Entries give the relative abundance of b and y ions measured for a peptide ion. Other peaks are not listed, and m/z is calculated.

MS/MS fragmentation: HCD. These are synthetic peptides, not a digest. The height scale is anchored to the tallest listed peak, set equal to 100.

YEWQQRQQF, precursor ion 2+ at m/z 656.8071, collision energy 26
- 166.086 9 = y1
- 293.113 57 = b2
- 294.145 13 = y2
- 422.203 6 = y3
- 479.193 19 = b3
- 510.238 14 = b7++
- 510.754 62 = y7++
- 574.268 45 = b8++
- 575.275 6 = y8++
- 578.305 38 = y4
- 607.251 11 = b4
- 706.363 54 = y5
- 735.310 10 = b5
- 834.422 60 = y6
- 891.411 20 = b6
- 1019.469 30 = b7
- 1020.501 100 = y7
- 1147.528 6 = b8
- 1149.544 7 = y8

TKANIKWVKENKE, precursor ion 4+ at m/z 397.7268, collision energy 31
- 148.060 78 = y1
- 230.150 24 = b2
- 260.124 7 = y4++
- 276.155 20 = y2
- 324.172 17 = y5++
- 373.706 15 = y6++
- 390.198 31 = y3
- 391.892 13 = y9+++
- 415.230 40 = b4
- 421.748 10 = b7++
- 429.907 19 = y10+++
- 453.586 100 = y11+++
- 466.745 64 = y7++
- 480.949 13 = b12+++
- 496.284 61 = y12+++
- 519.241 42 = y4
- 528.314 17 = b5
- 530.793 59 = y8++
- 587.335 25 = y9++
- 644.356 22 = y10++
- 647.336 58 = y5
- 656.409 11 = b6
- 679.875 20 = y11++
- 746.404 19 = y6
- 932.484 24 = y7

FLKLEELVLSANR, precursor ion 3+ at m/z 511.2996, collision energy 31
- 175.119 5 = y1
- 224.119 1 = y4++
- 261.160 3 = b2
- 280.661 8 = y5++
- 289.162 4 = y2
- 360.199 19 = y3
- 380.716 3 = b6++
- 389.255 2 = b3
- 437.258 5 = b7++
- 447.231 93 = y4
- 502.339 3 = b4
- 560.315 100 = y5
- 631.381 4 = b5
- 636.370 2 = y11++
- 659.383 18 = y6
- 760.424 24 = b6
- 772.468 1 = y7
- 873.508 33 = b7
- 972.576 13 = b8

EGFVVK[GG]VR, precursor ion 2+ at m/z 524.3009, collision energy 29
- 175.119 10 = y1
- 187.071 12 = b2
- 274.187 13 = y2
- 308.200 8 = y4++
- 334.140 20 = b3
- 357.735 6 = y5++
- 431.269 2 = y6++
- 433.208 5 = b4
- 516.325 64 = y3
- 615.394 100 = y4
- 714.462 42 = y5
- 861.531 7 = y6
- 918.552 3 = y7

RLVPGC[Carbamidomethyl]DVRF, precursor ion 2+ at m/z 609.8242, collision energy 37
- 166.086 6 = y1
- 270.192 4 = b2
- 322.187 3 = y2
- 369.261 19 = b3
- 421.256 87 = y3
- 425.697 3 = y7++
- 523.335 3 = b5
- 527.285 6 = b9++
- 536.283 63 = y4
- 683.366 4 = b6
- 753.335 4 = y6
- 798.393 100 = b7
- 850.388 23 = y7
- 897.461 5 = b8
- 949.456 6 = y8
- 1062.540 7 = y9

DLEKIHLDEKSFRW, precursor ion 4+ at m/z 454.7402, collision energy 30
- 205.097 4 = y1
- 229.118 29 = b2
- 361.198 25 = y2
- 362.200 17 = y5++
- 368.703 8 = b6++
- 425.245 10 = b7++
- 426.722 47 = y6++
- 444.235 8 = y10+++
- 482.759 27 = b8++
- 484.235 16 = y7++
- 486.933 12 = y11+++
- 508.267 36 = y3
- 529.947 54 = y12+++
- 540.777 30 = y8++
- 567.642 12 = y13+++
- 595.299 100 = y4
- 609.307 60 = y9++
- 611.327 7 = b10++
- 665.849 29 = y10++
- 723.394 9 = y5
- 736.399 24 = b6
- 852.436 9 = y6
- 967.463 11 = y7

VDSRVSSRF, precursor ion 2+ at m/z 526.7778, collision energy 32
- 166.086 2 = y1
- 215.103 2 = b2
- 419.730 100 = y7++
- 444.238 3 = b8++
- 496.251 3 = y4
- 595.320 4 = y5

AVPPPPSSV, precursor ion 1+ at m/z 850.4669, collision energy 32
- 365.218 1 = b4
- 389.203 4 = y4
- 486.256 41 = y5
- 583.309 29 = y6
- 680.361 100 = y7

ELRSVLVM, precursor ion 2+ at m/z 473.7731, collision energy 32
- 150.058 53 = y1
- 249.127 13 = y2
- 399.235 3 = b3
- 486.267 2 = b4
- 585.336 29 = b5
- 698.420 100 = b6
- 797.488 34 = b7

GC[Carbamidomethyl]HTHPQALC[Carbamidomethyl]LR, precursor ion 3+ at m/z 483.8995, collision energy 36
- 175.119 24 = y1
- 218.059 5 = b2
- 281.163 1 = y4++
- 288.203 7 = y2
- 297.116 4 = b5++
- 345.642 1 = b6++
- 355.118 14 = b3
- 409.672 5 = b7++
- 429.237 22 = y7++
- 445.190 3 = b8++
- 448.234 23 = y3
- 456.166 18 = b4
- 497.766 3 = y8++
- 561.318 29 = y4
- 593.225 10 = b5
- 616.819 4 = y10++
- 632.355 100 = y5
- 760.413 50 = y6
- 857.466 65 = y7
- 994.525 8 = y8
- 1095.573 2 = y9

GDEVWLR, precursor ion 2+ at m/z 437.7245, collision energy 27
- 173.056 37 = b2
- 175.119 28 = y1
- 288.203 20 = y2
- 302.098 33 = b3
- 401.167 2 = b4
- 474.282 100 = y3
- 573.351 52 = y4
- 587.246 2 = b5
- 702.393 33 = y5

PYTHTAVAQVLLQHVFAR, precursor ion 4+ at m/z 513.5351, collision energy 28
- 175.119 10 = y1
- 246.156 5 = y2
- 250.119 10 = b4++
- 261.123 4 = b2
- 300.642 37 = b5++
- 315.180 16 = y5++
- 328.531 2 = y8+++
- 336.161 60 = b6++
- 362.171 1 = b3
- 379.209 10 = y6++
- 385.695 36 = b7++
- 393.224 35 = y3
- 404.240 2 = y10+++
- 421.214 17 = b8++
- 427.919 2 = y11+++
- 435.751 30 = y7++
- 485.243 35 = b9++
- 492.293 100 = y4
- 499.230 14 = b4
- 534.777 22 = b10++
- 541.827 55 = y9++
- 563.990 9 = y15+++
- 591.319 2 = b11++
- 597.672 4 = y16+++
- 600.278 2 = b5
- 605.856 24 = y10++
- 629.352 61 = y5
- 641.375 75 = y11++
- 652.027 15 = y17+++
- 671.315 23 = b6
- 690.909 32 = y12++
- 726.428 15 = y13++
- 757.410 45 = y6
- 770.383 21 = b7
- 776.952 7 = y14++
- 841.420 13 = b8
- 870.494 33 = y7
- 969.479 14 = b9
- 983.578 23 = y8
- 1068.547 4 = b10
- 1082.647 7 = y9

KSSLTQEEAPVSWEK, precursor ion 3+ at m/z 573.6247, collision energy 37
- 147.113 15 = y1
- 216.134 5 = b2
- 259.153 2 = b5++
- 276.155 16 = y2
- 303.166 4 = b3
- 323.182 1 = b6++
- 373.198 47 = y6++
- 387.703 3 = b7++
- 408.716 1 = y7++
- 416.250 16 = b4
- 452.225 8 = b8++
- 462.235 24 = y3
- 517.298 13 = b5
- 549.267 74 = y4
- 645.357 24 = b6
- 648.335 26 = y5
- 652.312 2 = y11++
- 745.388 100 = y6
- 774.399 30 = b7
- 816.425 24 = y7
- 903.442 21 = b8
- 945.468 8 = y8
- 974.479 7 = b9
- 1074.510 5 = y9

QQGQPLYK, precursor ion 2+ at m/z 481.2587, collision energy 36
- 147.113 40 = y1
- 257.124 4 = b2
- 310.176 94 = y2
- 314.146 22 = b3
- 423.260 13 = y3
- 442.204 4 = b4
- 520.313 100 = y4
- 539.257 1 = b5
- 705.393 23 = y6
- 815.405 2 = b7
- 833.452 2 = y7